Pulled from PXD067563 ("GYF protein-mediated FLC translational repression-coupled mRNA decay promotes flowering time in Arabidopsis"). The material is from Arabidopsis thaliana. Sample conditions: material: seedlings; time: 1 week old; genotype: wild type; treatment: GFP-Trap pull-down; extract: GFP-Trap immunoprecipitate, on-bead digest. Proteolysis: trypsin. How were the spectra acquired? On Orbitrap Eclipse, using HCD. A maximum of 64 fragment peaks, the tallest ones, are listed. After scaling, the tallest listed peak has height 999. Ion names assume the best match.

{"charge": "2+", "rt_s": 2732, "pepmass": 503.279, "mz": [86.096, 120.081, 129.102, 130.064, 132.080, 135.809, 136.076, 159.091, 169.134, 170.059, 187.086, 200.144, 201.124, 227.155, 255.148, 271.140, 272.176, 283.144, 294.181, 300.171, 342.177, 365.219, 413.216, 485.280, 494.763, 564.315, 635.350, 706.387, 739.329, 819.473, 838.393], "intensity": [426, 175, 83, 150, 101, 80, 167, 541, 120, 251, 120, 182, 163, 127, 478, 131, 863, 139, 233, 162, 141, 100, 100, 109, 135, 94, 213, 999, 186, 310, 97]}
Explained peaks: 86.096 (imm. L/I), 120.081 (imm. F), 129.102 (y1-H2O), 159.091 (imm. W), 271.140 (internal AAGA), 272.176 (a2), 294.181 (y2), 300.171 (b2), 365.219 (y3), 494.763 (precursor-NH3++), 564.315 (y6), 635.350 (y7), 706.387 (y8), 819.473 (y9)
Hits:
1. WLAAGAAAFK [confident]
Modified residues: none
Explained intensity: 62%
Backbone bonds with an ion: 6 of 9
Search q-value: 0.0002
Neutral mass: 1004.543 Da
Stretches of unproven order: G5-A7, F9-K10